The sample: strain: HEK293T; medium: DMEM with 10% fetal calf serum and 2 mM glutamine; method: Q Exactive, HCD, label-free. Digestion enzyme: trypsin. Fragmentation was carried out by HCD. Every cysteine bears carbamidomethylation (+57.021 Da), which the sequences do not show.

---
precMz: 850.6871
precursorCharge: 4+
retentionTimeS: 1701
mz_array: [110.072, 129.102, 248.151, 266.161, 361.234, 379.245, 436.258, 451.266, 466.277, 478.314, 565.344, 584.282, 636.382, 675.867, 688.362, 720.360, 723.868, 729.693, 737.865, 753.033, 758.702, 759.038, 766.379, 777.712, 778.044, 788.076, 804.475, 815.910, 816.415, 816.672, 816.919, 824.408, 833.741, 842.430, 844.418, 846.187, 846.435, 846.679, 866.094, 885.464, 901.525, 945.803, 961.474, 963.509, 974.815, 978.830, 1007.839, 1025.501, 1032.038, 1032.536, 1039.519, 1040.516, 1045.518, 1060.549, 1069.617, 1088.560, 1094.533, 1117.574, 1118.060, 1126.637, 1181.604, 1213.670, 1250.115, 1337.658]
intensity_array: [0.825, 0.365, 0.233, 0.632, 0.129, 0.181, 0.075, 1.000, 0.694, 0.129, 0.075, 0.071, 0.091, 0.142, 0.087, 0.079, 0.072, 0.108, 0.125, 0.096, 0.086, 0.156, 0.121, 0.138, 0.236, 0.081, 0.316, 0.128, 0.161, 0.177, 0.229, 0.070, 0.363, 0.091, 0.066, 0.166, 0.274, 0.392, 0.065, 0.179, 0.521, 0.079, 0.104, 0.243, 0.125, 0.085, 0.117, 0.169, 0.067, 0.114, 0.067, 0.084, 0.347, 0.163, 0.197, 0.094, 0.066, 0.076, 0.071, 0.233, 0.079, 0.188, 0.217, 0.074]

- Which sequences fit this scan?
  HKLVCQGSEGALGHGVGPHQHSGPAPPAAVPPPR (prob. 99%)

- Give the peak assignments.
  110.072 is immonium H, 248.151 is b2-H2O, 266.161 is b2, 361.234 is b3-H2O, 379.245 is b3, 436.258 is int PPAAV, 451.266 is y9++, 466.277 is y4, 478.314 is b4, 565.344 is y5, 584.282 is b11++, 636.382 is y6, 675.867 is y14++, 688.362 is y21+++, 729.693 is b21+++, 737.865 is b14++, 758.702 is b22+++, 759.038 is b22+++ 13C, 766.379 is b15++, 777.712 is b23+++, 778.044 is b23+++ 13C, 804.475 is y8, 815.910 is b16++, 816.415 is b16++ 13C, 816.919 is b16++ 13C2, 833.741 is b25+++, 844.418 is b17++, 846.187 is p-H2O++++, 846.435 is p-NH3++++, 846.679 is p-NH3++++ 13C, 866.094 is b26+++, 885.464 is y18++, 901.525 is y9, 945.803 is b29+++, 961.474 is b19++, 963.509 is y20++, 974.815 is y30+++, 978.830 is b30+++, 1007.839 is y31+++, 1025.501 is b20++, 1032.038 is y21++, 1032.536 is y21++ 13C, 1060.549 is y22++, 1069.617 is y11, 1126.637 is y12, 1213.670 is y13, 1250.115 is b25++, 1337.658 is b13

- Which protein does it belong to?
  Egl nine homolog 1 (EGLN1, Q9GZT9), residues 54 to 87.